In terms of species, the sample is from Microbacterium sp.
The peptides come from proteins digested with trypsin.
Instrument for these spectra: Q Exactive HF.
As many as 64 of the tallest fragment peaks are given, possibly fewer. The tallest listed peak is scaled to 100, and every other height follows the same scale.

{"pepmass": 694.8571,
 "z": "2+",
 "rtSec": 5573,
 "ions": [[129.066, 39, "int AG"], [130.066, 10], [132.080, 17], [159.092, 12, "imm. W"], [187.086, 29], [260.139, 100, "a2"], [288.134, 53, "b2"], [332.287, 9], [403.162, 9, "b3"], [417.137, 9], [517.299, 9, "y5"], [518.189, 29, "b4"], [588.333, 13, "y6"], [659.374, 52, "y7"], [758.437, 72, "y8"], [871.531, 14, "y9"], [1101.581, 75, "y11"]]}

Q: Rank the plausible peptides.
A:
- TWDDIVAAGEAIK (confidence 99%)